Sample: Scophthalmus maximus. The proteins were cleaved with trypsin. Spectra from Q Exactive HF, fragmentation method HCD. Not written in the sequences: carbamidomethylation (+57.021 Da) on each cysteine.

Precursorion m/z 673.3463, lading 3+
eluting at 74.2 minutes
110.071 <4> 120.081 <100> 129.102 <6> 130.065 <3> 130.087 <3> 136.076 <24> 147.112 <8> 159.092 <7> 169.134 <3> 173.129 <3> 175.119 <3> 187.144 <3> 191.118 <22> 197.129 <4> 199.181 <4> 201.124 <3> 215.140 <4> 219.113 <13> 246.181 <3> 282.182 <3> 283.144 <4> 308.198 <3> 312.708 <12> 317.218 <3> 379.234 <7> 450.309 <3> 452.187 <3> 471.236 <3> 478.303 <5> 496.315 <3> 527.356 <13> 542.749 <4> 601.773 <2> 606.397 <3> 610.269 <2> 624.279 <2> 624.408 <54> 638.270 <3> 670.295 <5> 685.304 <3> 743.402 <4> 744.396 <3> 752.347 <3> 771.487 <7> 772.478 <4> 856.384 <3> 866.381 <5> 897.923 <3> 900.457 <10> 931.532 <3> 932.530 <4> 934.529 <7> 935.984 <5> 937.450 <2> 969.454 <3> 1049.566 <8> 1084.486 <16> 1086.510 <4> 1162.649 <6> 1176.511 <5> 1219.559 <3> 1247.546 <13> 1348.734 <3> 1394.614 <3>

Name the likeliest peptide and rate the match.
* FANAEHWLDYFPPLAVK | firm, 99%

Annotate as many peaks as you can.
| m/z | ion |
|---|---|
| 110.071 | imm H |
| 120.081 | imm F |
| 129.102 | y1-H2O |
| 130.087 | y1-NH3 |
| 136.076 | imm Y |
| 147.112 | y1 |
| 159.092 | imm W |
| 191.118 | a2 |
| 219.113 | b2 |
| 246.181 | y2 |
| 282.182 | internal-PLA |
| 308.198 | internal-PPL |
| 312.708 | y6++ |
| 317.218 | y3 |
| 379.234 | internal-PPLA |
| 452.187 | internal-NAEH |
| 478.303 | internal-PPLAV |
| 527.356 | y5 |
| 542.749 | b9++ |
| 624.279 | b10++ |
| 624.408 | y6 |
| 670.295 | b6 |
| 743.402 | y12++ |
| 771.487 | y7 |
| 856.384 | b7 |
| 900.457 | y15++ |
| 934.529 | y8 |
| 935.984 | y16++ |
| 969.454 | b8 |
| 1049.566 | y9 |
| 1084.486 | b9 |
| 1162.649 | y10 |
| 1219.559 | a10 |
| 1247.546 | b10 |
| 1348.734 | y11 |
| 1394.614 | b11 |

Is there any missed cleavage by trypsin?
Missed cleavages: none.